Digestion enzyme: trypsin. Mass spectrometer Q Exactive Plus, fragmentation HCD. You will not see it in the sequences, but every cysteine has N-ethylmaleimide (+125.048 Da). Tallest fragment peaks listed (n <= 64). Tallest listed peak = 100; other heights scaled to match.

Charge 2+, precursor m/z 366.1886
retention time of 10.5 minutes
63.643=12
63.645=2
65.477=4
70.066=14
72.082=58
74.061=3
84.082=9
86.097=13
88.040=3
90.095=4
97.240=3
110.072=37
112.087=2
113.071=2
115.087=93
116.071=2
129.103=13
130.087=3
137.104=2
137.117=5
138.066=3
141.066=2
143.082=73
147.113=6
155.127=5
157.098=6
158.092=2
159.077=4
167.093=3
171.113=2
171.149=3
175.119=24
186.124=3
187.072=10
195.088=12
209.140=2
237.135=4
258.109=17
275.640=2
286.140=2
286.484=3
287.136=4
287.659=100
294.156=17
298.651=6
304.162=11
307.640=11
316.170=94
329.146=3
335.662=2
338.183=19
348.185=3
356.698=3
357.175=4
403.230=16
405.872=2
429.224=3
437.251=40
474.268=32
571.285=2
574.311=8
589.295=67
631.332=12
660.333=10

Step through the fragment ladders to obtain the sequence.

Precursor (2+) at m/z 366.1886: neutral mass 730.363 Da.

y series, read from the C-terminus, beginning at water plus a proton (19.018):
y1 175.119: +156.101 = R
y2 304.162: +129.043 = E
y3 403.230: +99.068 = V
y4 474.268: +71.038 = A
y5 589.295: +115.027 = D
y6 660.333: +71.038 = A
How far from the last y ion to MH+? 71.04 = A

b ladder from the N-terminus, baseline proton = 1.007:
b2 143.082: +142.075 = tentatively A + A
b3 258.109: +115.027 = D
b4 329.146: +71.037 = A
Remaining mass between the last b ion and MH+ - H2O: 384.21 = a stretch of undetermined residues

Peptide matched to the spectrum: AADAVER, computed mass 730.361 Da.

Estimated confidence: 0.99
Fragment assignments: 72.08 -> imm. V, 88.04 -> imm. D, 112.09 -> imm. R-NH3, 115.09 -> a2, 143.08 -> b2, 158.09 -> y1-NH3, 159.08 -> internal-AD-CO, 171.11 -> internal-AV, 175.12 -> y1, 187.07 -> internal-AD, 258.11 -> b3, 286.14 -> internal-DAV, 287.14 -> y2-NH3, 304.16 -> y2, 329.15 -> b4, 357.18 -> internal-ADAV, 403.23 -> y3, 474.27 -> y4, 571.29 -> y5-H2O, 589.30 -> y5, 660.33 -> y6